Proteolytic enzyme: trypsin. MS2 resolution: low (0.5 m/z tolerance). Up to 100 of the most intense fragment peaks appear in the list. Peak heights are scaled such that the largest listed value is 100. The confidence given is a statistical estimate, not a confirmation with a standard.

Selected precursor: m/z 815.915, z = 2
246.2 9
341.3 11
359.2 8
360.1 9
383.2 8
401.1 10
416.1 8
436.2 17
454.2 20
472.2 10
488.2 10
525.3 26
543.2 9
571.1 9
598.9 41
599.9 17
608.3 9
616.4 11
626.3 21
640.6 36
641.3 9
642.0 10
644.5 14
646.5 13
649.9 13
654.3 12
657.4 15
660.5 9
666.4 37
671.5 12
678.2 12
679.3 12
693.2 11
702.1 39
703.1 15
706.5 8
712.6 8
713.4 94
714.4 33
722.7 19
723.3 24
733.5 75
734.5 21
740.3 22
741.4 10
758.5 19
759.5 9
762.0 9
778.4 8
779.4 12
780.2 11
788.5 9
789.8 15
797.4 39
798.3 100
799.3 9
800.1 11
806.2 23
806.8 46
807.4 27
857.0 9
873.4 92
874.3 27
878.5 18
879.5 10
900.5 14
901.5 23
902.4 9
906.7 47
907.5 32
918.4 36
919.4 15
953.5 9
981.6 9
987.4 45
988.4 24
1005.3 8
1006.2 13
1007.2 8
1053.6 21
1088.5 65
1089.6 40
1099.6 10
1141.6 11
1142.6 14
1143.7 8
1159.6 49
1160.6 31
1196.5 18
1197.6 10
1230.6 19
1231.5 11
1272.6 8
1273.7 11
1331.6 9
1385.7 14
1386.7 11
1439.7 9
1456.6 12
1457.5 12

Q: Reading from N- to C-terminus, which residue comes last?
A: Arginine, symbol R.

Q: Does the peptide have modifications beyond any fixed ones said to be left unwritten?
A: Yes, specifically carbamidomethylation on C9.

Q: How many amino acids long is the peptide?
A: 15 residues in total.

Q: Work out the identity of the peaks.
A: y2+ 246.2 | y3+ 359.2 | y4+ 488.2 | y5+ 616.4 | y6+ 713.4 | y7+ 873.4 | y8+ 987.4 | y9+ 1088.5 | y10+ 1159.6 | y11+ 1230.6 | y12+ 1331.6 | y12++ 666.4 | b4+ 401.1 | b5+ 472.2 | b6+ 543.2 | b8+ 758.5 | b9+ 918.4 | b12+ 1272.6 | b13+ 1385.7 | b14+ 1456.6 | b4-H2O+ 383.2 | b5-H2O+ 454.2 | b6-H2O+ 525.3 | b7-H2O+ 626.3 | b8-H2O+ 740.3 | b9-H2O+ 900.5 | precursor-H2O++ 806.8 | y6+ M+1 714.4 | b8+ M+1 759.5 | y7+ M+1 874.3 | b9+ M+1 919.4 | y8+ M+1 988.4 | y9+ M+1 1089.6 | y10+ M+1 1160.6 | y11+ M+1 1231.5 | b13+ M+1 1386.7 | b14+ M+1 1457.5

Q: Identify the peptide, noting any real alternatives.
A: SVLTAATNC[Carbamidomethyl]PQELAR
Certainty: almost certain, 99%

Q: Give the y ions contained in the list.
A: y2, y3, y4, y5, y6, y7, y8, y9, y10, y11 and y12.

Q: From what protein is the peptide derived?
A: Small ribosomal subunit protein uS10 domain-containing protein (CHLRE_24g755297v5, A0A2K3CN25), residues 205 to 219.